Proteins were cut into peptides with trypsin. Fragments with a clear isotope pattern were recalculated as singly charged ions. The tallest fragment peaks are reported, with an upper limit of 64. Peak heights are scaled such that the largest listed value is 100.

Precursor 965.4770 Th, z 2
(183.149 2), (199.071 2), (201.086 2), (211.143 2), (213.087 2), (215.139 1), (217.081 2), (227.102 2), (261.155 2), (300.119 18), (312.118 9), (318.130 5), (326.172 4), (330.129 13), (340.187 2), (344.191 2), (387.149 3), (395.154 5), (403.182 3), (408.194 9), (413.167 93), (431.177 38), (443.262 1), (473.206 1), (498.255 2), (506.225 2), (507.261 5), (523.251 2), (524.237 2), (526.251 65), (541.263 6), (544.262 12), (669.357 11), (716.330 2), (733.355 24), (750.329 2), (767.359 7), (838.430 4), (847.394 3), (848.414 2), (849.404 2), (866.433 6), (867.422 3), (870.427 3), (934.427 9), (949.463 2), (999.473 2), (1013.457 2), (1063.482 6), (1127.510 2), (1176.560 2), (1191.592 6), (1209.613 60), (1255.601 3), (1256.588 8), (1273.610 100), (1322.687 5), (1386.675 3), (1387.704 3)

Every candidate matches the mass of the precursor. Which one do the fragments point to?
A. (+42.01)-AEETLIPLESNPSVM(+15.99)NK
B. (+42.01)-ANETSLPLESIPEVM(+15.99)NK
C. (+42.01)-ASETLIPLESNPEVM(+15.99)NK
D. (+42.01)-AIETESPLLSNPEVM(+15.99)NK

C - (+42.01)-ASETLIPLESNPEVM(+15.99)NK.

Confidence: 0.99
Fragment matches:
ion	m/z
internal-IP-28	183.149
internal-SE-18	199.071
b(2)	201.086
internal-IP	211.143
internal-TL	215.139
internal-SE	217.081
internal-PE	227.102
y(2)	261.155
internal-SET-18	300.119
b(3)-18	312.118
internal-SET	318.130
internal-PEV	326.172
b(3)	330.129
internal-PLE	340.187
y(3)-64	344.191
a(4)	403.182
y(3)	408.194
b(4)-18	413.167
b(4)	431.177
y(4)-64	443.262
internal-PEVM(+15.99)	473.206
y(4)	507.261
b(5)-18	526.251
internal-PLESN	541.263
b(5)	544.262
y(6)-64	669.357
y(6)-17	716.330
y(6)	733.355
y(7)	847.394
y(8)-64	870.427
y(8)	934.427
y(9)-64	999.473
y(9)	1063.482
y(10)	1176.560
y(11)-64	1209.613
y(11)-18	1255.601
y(11)-17	1256.588
y(11)	1273.610
y(12)-64	1322.687
y(12)	1386.675